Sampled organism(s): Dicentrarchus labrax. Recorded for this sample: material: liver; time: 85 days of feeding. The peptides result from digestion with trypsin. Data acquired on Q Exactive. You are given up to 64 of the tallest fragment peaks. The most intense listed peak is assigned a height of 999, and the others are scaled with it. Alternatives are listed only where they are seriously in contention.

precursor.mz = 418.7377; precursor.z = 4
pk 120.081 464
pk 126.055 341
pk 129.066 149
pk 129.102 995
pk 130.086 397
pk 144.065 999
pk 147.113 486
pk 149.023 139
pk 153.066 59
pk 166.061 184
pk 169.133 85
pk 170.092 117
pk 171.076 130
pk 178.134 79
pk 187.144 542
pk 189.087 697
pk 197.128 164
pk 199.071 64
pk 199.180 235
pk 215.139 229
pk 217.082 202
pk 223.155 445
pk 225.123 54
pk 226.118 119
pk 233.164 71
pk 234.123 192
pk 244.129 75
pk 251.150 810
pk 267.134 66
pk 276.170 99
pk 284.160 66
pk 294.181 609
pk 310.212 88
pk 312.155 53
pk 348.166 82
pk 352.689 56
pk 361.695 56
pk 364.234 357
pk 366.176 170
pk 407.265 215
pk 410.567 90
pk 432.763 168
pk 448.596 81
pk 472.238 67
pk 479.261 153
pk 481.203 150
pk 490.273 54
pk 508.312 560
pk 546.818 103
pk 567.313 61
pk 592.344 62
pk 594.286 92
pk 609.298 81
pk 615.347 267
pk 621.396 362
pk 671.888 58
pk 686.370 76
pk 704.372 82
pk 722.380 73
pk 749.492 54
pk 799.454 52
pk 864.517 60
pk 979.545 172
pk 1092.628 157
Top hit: DTILHIDDKLTLFK - confident, 99%
Calculated mass: 1670.9243 Da | Matched intensity: 54% | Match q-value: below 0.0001 | Protein: phosphoethanolamine N-methyltransferase (pmt, A0A8C4GPJ6) | Residues: 354-367 | Species: Dicentrarchus labrax
Explained peaks: Imm-F at 120.081; y1-H2O at 129.102; y1-NH3 at 130.086; y1 at 147.113; a2 at 189.087; b2-H2O at 199.071; b2 at 217.082; y2-H2O at 276.170; y2 at 294.181; b3-H2O at 312.155; int(ILH) at 364.234; int(HID) at 366.176; y3 at 407.265; y10(3+) at 410.567; y7(2+) at 432.763; int(IDDK) at 472.238; int(LHID) at 479.261; int(HIDD) at 481.203; y8(2+) at 490.273; y4 at 508.312; y9(2+) at 546.818; y10(2+) at 615.347; y5 at 621.396; y11(2+) at 671.888; y6 at 749.492; y7 at 864.517; y8 at 979.545; y9 at 1092.628